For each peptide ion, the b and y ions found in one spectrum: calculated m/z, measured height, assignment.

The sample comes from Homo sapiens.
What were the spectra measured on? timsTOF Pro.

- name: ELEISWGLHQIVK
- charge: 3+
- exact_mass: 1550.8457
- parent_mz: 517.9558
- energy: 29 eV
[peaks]
397.748,1000(y(7)++) 534.303,314(y(9)++) 980.568,255(y(8)) 794.488,226(y(7)) 624.383,218(y(5)) 737.467,204(y(6)) 1067.600,169(y(9)) 487.324,148(y(4))

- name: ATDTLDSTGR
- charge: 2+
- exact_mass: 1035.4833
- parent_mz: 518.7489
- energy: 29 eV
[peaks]
648.331,1000(y(6)) 864.406,793(y(8)) 389.167,749(b(4)) 502.251,729(b(5)) 749.379,645(y(7)) 617.278,568(b(6)) 420.220,452(y(4)) 535.247,284(y(5))

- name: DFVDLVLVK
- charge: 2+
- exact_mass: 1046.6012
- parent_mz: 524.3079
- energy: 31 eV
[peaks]
785.513,1000(y(7)) 263.103,921(b(2)) 458.334,800(y(4)) 359.265,757(y(3)) 571.418,607(y(5)) 686.445,571(y(6)) 689.350,486(b(6))

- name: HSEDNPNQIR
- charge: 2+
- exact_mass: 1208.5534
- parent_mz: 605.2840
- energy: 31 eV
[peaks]
680.263,1000(b(6)) 741.400,977(y(6)) 1072.502,977(y(9)) 794.306,920(b(7)) 985.470,898(y(8))